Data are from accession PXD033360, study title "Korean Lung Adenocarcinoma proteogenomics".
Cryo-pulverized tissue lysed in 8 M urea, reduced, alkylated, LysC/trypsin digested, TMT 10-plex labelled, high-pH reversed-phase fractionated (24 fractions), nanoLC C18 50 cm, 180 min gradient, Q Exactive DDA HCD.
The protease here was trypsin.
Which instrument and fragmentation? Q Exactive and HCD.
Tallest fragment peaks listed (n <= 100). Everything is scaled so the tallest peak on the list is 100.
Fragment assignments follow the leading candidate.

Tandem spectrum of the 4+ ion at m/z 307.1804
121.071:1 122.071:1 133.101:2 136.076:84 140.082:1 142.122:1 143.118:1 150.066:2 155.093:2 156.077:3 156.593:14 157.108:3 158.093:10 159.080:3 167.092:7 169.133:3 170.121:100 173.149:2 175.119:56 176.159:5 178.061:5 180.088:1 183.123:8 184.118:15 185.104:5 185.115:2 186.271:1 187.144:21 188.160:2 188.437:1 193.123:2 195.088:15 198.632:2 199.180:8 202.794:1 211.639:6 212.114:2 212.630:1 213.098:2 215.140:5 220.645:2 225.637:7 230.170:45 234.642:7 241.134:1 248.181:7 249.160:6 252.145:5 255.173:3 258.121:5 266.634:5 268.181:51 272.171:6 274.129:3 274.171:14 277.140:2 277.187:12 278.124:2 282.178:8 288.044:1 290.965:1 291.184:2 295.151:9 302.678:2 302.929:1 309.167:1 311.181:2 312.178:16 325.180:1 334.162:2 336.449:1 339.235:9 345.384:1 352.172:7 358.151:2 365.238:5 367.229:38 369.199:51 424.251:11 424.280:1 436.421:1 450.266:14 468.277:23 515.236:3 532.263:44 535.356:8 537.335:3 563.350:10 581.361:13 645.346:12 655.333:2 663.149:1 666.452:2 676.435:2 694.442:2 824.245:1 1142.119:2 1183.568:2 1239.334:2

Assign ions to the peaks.
| m/z | ion |
|---|---|
| 175.119 | y1+ |
| 312.178 | y2+ |
| 156.593 | y2++ |
| 369.199 | y3+ |
| 185.104 | y3++ |
| 532.263 | y4+ |
| 266.634 | y4++ |
| 645.346 | y5+ |
| 367.229 | b1+ |
| 184.118 | b1++ |
| 468.277 | b2+ |
| 234.642 | b2++ |
| 581.361 | b3+ |
| 291.184 | b3++ |
| 694.442 | b4+ |
| 157.108 | y1-H2O+ |
| 158.093 | y1-NH3+ |
| 295.151 | y2-NH3+ |
| 352.172 | y3-NH3+ |
| 515.236 | y4-NH3+ |
| 258.121 | y4-NH3++ |
| 450.266 | b2-H2O+ |
| 225.637 | b2-H2O++ |
| 563.350 | b3-H2O+ |
| 282.178 | b3-H2O++ |
| 676.435 | b4-H2O+ |
| 339.235 | a1+ |
| 666.452 | a4+ |
| 302.678 | p-H2O++++ |
| 167.092 | int GH-CO |
| 187.144 | int TL-CO |
| 195.088 | int GH |
| 215.140 | int TL |
| 358.151 | int YGH |
| 136.076 | imm(Y) |
| 230.170 | intact tag |
| 302.929 | p-H2O++++ isotope |

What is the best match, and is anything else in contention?
1. [TMT6plex]-HTLLYGHR | very strong

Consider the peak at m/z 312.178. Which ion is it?
The peak at m/z 312.178 is assigned to y2+, which represents the last 2 residues (HR), charge 1+.

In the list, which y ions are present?
y1, y2, y3, y4 and y5.